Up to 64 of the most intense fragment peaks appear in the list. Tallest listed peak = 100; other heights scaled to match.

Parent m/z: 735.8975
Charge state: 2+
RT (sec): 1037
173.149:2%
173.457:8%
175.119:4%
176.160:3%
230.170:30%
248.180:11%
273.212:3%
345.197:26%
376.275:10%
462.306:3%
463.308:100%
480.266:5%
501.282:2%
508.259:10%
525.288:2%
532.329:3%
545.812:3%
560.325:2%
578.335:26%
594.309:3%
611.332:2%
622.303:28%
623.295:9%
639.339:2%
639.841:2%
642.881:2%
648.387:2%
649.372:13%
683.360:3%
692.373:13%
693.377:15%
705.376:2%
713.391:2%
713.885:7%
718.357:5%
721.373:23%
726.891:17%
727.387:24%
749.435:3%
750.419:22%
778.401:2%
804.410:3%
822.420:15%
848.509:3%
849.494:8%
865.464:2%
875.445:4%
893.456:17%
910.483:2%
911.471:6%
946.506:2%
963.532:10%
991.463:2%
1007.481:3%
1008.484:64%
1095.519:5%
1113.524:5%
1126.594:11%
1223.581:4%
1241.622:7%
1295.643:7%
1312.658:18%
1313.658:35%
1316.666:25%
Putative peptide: [TMT6plex]-DYNVTAN[Deamidated]SK[TMT6plex]
How sure: 99%
Alternative assignments: none
Mods: a TMT 6/10/11-plex tag on the N-terminus, deamidation on N7 and a TMT 6/10/11-plex tag on K9 | Calculated mass: 1469.7768 Da | Cleavages seen: 8 of 8 | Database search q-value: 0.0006 | Source protein: L-lactate dehydrogenase A chain (LDHA, P00338) | Residues: 82-90 | Taxon: Homo sapiens | Measured neutral mass: 1469.780 Da | Order not fixed by the main ion series: none
Peak identities:
- 376.275: y1
- 463.308: y2
- 578.335: y3
- 649.372: y4
- 750.419: y5
- 849.494: y6
- 963.532: y7
- 1126.594: y8
- 345.197: b1
- 508.259: b2
- 622.303: b3
- 721.373: b4
- 822.420: b5
- 893.456: b6
- 1008.484: b7
- 1095.519: b8
- 560.325: y3-H2O
- 946.506: y7-NH3
- 804.410: b5-H2O
- 875.445: b6-H2O
- 991.463: b7-NH3
- 480.266: a2
- 594.309: a3
- 693.377: a4
- 865.464: a6
- 726.891: precursor-H2O++
- 727.387: precursor-NH3++
- 230.170: whole tag

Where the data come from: The biological material was derived from Homo sapiens. Sample conditions: material: sperm from semen; clinical group: normal. Digestion enzyme: trypsin. Mass spectrometer Orbitrap Fusion, fragmentation HCD.